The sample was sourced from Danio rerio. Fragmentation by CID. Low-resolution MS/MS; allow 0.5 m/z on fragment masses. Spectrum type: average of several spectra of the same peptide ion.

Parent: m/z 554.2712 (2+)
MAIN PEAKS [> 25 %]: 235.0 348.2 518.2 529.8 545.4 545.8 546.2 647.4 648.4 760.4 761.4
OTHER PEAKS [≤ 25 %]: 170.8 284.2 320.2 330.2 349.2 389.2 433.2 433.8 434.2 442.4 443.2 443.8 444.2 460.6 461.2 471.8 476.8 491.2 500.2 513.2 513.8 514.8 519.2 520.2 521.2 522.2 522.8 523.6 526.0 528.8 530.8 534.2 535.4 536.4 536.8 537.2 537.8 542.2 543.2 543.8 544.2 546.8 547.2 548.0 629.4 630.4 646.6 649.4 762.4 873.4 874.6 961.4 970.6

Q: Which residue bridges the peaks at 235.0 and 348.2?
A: The gap amounts to 113.2; the matching residue is leucine or isoleucine (L/I) at residue mass 113.1.

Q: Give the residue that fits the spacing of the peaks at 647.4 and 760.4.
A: Gap: 113.0 | Match: leucine or isoleucine (L/I) | Residue mass: 113.1

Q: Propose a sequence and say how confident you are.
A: M[Oxidation]SLIEEGGQK (prob. 0.99)

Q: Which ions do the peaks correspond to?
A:
y4: 389.2
y5: 518.2
y6: 647.4
y7: 760.4
y8: 873.4
b2: 235.0
b3: 348.2
b4: 461.2
b9: 961.4
y5-H2O: 500.2
b3-H2O: 330.2
b4-H2O: 443.2
a3: 320.2
a4: 433.2
p-H2O++: 545.4
y5 isotope: 519.2
y6 isotope: 648.4
y7 isotope: 761.4
y8 isotope: 874.6

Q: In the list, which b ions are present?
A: b2, b3, b4 and b9.

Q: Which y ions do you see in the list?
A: y4, y5, y6, y7 and y8.

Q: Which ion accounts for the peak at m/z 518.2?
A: m/z 518.2 represents y5, namely the last 5 residues (EGGQK), charge 1+.